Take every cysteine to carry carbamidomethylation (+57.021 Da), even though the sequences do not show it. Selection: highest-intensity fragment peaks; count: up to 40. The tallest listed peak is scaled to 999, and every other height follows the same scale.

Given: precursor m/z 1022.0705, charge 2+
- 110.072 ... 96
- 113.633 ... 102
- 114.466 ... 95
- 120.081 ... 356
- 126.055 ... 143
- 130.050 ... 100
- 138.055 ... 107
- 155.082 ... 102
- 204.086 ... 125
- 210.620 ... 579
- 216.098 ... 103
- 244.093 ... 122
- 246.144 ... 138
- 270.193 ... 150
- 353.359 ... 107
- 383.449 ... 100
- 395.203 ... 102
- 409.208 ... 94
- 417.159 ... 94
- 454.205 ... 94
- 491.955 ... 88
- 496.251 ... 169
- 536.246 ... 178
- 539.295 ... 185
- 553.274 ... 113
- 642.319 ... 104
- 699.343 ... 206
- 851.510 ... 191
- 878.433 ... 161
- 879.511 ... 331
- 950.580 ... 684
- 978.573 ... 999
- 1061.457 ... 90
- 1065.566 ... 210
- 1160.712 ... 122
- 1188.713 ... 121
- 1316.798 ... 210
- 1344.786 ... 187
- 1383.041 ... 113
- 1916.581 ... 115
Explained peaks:
246.14  y2 +VQ
642.32  y6
699.34  y7 +G
1065.57  y11
270.19  b2 +RL
539.30  b5 +PGD
879.51  b8 +IQV
978.57  b9 +V
1188.71  b11 +PI
1344.79  b13 +GV
130.05  y1-NH3
851.51  a8
950.58  a9
1160.71  a11
1316.80  a13
496.25  internal PNANV
Top candidate: RLPGDIQVVPIGVGPNANVQ
Confidence in the match: 0.90
Other candidates: none found
Modifications: none
Molecular formula: C90H151N27O27
Monoisotopic mass: 2042.1273 Da
Precursor error: -0.4 ppm
Protein: von Willebrand factor (VWF, P04275)
Protein's organism: Homo sapiens
Peptide ends: one end was not made by the enzyme

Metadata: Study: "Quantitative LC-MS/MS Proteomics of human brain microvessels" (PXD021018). Species: Homo sapiens. Brain microvessel protein solubilised with sodium deoxycholate, FASP digestion with Lys-C and trypsin, C18 desalting; 180 min reversed-phase gradient on UltiMate 3000 nanoLC coupled to Q Exactive HF, positive mode data-dependent acquisition. The sample: material: brain microvessels; extract: tryptic peptides (FASP). Proteolytic enzyme: trypsin. MS/MS on Q Exactive HF, fragmentation by HCD.